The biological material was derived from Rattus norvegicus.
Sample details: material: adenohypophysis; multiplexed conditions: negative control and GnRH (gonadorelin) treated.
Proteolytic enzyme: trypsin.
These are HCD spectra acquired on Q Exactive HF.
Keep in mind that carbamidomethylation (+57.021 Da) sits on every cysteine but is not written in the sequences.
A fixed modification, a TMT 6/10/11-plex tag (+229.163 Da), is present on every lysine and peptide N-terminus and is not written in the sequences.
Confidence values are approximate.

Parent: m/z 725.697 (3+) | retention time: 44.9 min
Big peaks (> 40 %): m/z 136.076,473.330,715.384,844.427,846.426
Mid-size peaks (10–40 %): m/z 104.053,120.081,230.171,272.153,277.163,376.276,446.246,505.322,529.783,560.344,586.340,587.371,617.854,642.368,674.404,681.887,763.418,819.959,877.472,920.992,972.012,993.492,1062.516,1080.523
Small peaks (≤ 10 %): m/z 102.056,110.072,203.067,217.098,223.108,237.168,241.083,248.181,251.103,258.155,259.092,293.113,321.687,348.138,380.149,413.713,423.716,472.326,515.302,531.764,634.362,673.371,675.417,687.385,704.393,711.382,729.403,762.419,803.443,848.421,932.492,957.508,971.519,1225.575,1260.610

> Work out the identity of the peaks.
376.28 = y1, 473.33 = y2, 237.17 = y2(2+), 587.37 = y3, 674.40 = y4, 803.44 = y5, 932.49 = y6, 515.30 = b3, 586.34 = b4, 715.38 = b5, 846.43 = b6, 993.49 = b7, 1080.52 = b8, 1062.52 = b8-18, 1225.58 = b9-18, 687.39 = a5, 223.11 = internal SY-28, 241.08 = internal EE-18, 251.10 = internal SY, 259.09 = internal EE, 293.11 = internal YE, 102.06 = imm. E, 104.05 = imm. M, 120.08 = imm. F, 136.08 = imm. Y, 230.17 = cleaved tag

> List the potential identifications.
GEVAEMFSYEESNPK (confident, 99%)
Probable second peptide in the scan: ESPVSDLTSDLYQDKQEEK/4 at m/z 725.39, with 446.25 = b2, 505.32 = y2, 634.36 = y3, 642.37 = b4, 729.40 = b5, 762.42 = y4, 844.43 = b6, 957.51 = b7, 1260.61 = b10